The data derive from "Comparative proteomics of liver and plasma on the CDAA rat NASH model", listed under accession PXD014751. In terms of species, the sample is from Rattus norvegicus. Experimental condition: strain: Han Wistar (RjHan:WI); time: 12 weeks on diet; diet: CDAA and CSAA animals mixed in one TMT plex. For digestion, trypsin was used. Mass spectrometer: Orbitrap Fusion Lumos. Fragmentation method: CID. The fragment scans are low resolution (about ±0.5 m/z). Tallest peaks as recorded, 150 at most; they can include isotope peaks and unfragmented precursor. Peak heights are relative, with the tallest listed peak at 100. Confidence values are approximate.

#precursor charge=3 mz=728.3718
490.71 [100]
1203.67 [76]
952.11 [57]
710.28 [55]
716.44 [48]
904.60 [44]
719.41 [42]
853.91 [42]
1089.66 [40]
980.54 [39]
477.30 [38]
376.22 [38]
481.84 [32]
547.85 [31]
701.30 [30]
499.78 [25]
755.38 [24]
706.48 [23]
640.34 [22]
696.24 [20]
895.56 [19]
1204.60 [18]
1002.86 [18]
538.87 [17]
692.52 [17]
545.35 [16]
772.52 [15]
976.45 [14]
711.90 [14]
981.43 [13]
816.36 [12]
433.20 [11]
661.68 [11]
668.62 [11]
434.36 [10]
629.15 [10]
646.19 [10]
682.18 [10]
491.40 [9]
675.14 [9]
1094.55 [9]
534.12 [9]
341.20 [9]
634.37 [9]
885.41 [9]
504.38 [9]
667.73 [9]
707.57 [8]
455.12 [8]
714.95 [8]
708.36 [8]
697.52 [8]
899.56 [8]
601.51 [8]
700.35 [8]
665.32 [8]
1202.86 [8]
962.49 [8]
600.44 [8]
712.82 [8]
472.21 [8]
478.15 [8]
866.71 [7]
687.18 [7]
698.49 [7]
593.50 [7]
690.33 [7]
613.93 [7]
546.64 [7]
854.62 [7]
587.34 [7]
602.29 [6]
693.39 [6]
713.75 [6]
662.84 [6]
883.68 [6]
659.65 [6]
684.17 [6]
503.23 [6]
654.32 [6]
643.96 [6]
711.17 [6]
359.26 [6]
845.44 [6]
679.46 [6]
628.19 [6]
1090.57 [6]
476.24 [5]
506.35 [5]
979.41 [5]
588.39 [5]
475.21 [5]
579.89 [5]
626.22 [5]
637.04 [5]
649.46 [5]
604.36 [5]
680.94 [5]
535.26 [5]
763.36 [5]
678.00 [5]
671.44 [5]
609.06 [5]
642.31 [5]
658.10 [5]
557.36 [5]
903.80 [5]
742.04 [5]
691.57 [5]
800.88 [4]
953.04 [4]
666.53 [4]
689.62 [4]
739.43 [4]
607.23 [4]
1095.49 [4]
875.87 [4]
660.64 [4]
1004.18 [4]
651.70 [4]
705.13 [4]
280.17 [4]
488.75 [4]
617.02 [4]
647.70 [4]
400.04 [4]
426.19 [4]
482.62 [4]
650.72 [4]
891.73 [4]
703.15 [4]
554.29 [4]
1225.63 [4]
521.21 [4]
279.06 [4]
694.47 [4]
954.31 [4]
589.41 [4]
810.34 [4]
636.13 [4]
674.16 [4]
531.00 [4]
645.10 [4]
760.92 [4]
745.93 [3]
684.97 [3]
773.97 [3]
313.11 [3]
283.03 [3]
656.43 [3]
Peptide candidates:
1. [TMT6plex]-ELGATDC[Carbamidomethyl]INPQDYTK[TMT6plex] [99%]
Modifications: a TMT 6/10/11-plex tag on the N-terminus, carbamidomethylation on C7 and a TMT 6/10/11-plex tag on K15 | Elemental formula: C88[13C]8H153N21[15N]2O32S | Calculated mass: 2182.0982 Da | Explained intensity: 41% | Backbone bonds with an ion: 10 of 14 | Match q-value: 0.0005 | Precursor neutral mass: 2182.094 Da | Residues the ladder does not order: E1-L2, G3-T5, P10-Q11
Peak assignments:
376.22	y1
477.30	y2
640.34	y3
755.38	y4
980.54	y6
490.71	y6++
1094.55	y7
547.85	y7++
472.21	b2
701.30	b5
816.36	b6
976.45	b7
1089.66	b8
545.35	b8++
1203.67	b9
714.95	b11++
772.52	b12++
853.91	b13++
904.60	b14++
962.49	y6-H2O
538.87	y7-H2O++
895.56	b14-H2O++
478.15	y2 iso1
981.43	y6 iso1
1090.57	b8 iso1
1095.49	y7 iso1
1204.60	b9 iso1